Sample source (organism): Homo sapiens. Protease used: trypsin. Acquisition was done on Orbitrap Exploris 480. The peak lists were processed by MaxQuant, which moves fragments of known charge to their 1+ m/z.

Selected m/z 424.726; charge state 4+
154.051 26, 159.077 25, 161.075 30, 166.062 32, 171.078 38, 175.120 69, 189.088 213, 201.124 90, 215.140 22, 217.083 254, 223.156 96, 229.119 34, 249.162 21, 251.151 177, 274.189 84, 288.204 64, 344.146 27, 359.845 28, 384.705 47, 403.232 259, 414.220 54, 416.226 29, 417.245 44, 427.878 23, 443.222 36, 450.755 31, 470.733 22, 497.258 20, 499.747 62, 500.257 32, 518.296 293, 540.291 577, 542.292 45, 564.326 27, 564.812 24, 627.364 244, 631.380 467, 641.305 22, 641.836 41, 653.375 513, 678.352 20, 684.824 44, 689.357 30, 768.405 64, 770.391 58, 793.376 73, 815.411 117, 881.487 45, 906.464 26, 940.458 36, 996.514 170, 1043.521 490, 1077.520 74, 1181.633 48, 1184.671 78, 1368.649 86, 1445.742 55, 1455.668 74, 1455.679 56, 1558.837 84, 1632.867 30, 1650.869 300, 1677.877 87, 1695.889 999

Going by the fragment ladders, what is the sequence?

The precursor sits at m/z 424.726 with charge 4+, so the neutral mass is 1694.875 Da.

y series, C-terminal residue first, counted from water plus a proton (19.018):
y1 175.120: +156.102 = R
y2 274.189: +99.069 = V
y3 403.232: +129.043 = E
y4 540.291: +137.059 = H
y5 653.375: +113.084 = L/I
y6 768.405: +115.030 = D
y7 881.487: +113.082 = L/I
y8 996.514: +115.027 = D
y9 1181.633: +185.119 = K(+57.02)
y11 1445.742: +264.109 = a gap that may be T + Y (this step gives no order)
y12 1558.837: +113.095 = L/I
Final y -> MH+: 137.05 = H

Stepping through the b ions from the N-terminus, beginning from a proton (1.007):
b2 251.151: +250.144 = a gap that may be H + L/I (this step gives no order)
b3 414.220: +163.069 = Y
b 815.411: +401.191 = a stretch of undetermined residues
b 1043.521: +228.110 = a gap that may be D + L/I, or E + V, or M + P (this step gives no order)

The complement of y 1181.633 lies 101.04 from b 414.220: T

The peptide matched here is HLYTK[Carbamidomethyl]DIDIHEVR; its mass is calculated as 1694.874 Da. These steps cannot tell L from I.

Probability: 90%
Interpreted peaks: 1695.89 [precursor], 540.29 [y4], 653.38 [y5], 1043.52 [b8], 403.23 [y3], 251.15 [b2], 996.51 [y8], 815.41 [b6], 223.16 [a2], 201.12 [internal DI-CO], 274.19 [y2], 1558.84 [y12], 175.12 [y1], 768.41 [y6], 1445.74 [y11], 414.22 [b3], 1181.63 [y9], 384.71 [y6 2+], 881.49 [y7], 229.12 [internal DI], 344.15 [internal DID], 497.26 [b4-H2O]